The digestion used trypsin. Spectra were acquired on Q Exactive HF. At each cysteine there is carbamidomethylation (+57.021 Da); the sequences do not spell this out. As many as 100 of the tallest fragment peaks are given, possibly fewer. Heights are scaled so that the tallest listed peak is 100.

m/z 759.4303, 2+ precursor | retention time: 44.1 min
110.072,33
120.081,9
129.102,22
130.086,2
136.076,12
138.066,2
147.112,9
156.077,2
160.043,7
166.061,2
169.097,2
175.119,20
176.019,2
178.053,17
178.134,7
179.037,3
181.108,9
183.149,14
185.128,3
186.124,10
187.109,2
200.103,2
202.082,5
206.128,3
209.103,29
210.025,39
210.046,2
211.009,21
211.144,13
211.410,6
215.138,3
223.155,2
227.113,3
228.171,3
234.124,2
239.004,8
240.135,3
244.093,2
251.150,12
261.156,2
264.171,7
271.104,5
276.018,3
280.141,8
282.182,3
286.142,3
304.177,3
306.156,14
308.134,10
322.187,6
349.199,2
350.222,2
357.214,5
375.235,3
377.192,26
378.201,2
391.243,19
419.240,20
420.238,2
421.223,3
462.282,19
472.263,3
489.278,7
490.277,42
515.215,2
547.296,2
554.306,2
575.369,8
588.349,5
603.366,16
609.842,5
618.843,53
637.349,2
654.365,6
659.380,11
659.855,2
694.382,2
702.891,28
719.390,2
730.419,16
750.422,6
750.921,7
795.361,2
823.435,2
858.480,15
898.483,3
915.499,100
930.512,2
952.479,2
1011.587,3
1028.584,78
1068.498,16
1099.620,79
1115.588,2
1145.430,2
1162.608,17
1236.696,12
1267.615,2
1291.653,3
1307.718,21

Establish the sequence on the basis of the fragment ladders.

The precursor's neutral mass is 1516.846 Da, given m/z 759.4303 and charge 2+.

For the y series, read from the C-terminus and start from water plus a proton (19.018):
y1 175.119: +156.101 = R
y3 375.235: +200.116 = a gap that fits L/I + S, or T + V (order open)
y4 489.278: +114.043 = N
y5 588.349: +99.071 = V
y6 659.380: +71.031 = A
y7 730.419: +71.039 = A
y8 858.480: +128.061 = Q
y9 915.499: +57.019 = G
y10 1028.584: +113.085 = L/I
y11 1099.620: +71.036 = A
y13 1307.718: +208.098 = a gap that fits A + H (order open)
What is left from the last y ion to MH+: 210.14 = a gap that fits L/I + P (order open)

Beginning at a proton (1.007), read the b ions from the N-terminus:
b2 211.144: +210.137 = a gap that fits L/I + P (order open)
b3 282.182: +71.038 = A
b4 419.240: +137.058 = H
b5 490.277: +71.037 = A
b6 603.366: +113.089 = L/I
b? 930.512: +327.146 = an unresolved gap

Result: [gap 210.137]AHALGQAAVN[gap 200.116]R, incomplete where a mass is shown. I and L are not distinguished.

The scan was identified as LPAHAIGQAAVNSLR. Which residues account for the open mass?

- LP: calculated 210.137, observed 210.137
- SL: calculated 200.116, observed 200.116
The whole peptide comes to 1516.847 Da, against 1516.846 measured.

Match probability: 99%
Peak identities: {"110.072": "Imm-H", "169.097": "int PA", "175.119": "y(1)", "181.108": "int AH-CO", "183.149": "a(2)", "185.128": "int AI", "200.103": "int QA", "202.082": "int NS", "209.103": "int AH", "211.144": "b(2)", "264.171": "b(3)-H2O", "280.141": "int AHA", "282.182": "b(3)", "306.156": "int PAH", "322.187": "int HAI", "375.235": "y(3)", "377.192": "int PAHA", "391.243": "a(4)", "419.240": "b(4)", "462.282": "a(5)", "472.263": "b(5)-H2O", "489.278": "y(4)", "490.277": "b(5)", "547.296": "int PAHAIG", "575.369": "a(6)", "588.349": "y(5)", "603.366": "b(6)", "609.842": "y(12)-H2O^2", "618.843": "y(12)^2", "654.365": "y(13)^2", "659.380": "y(6)", "694.382": "y(14)-NH3^2", "702.891": "y(14)^2", "730.419": "y(7)", "750.422": "precursor-H2O^2", "750.921": "precursor-NH3^2", "858.480": "y(8)", "898.483": "y(9)-NH3", "915.499": "y(9)", "930.512": "b(10)", "1028.584": "y(10)", "1099.620": "y(11)", "1307.718": "y(13)"}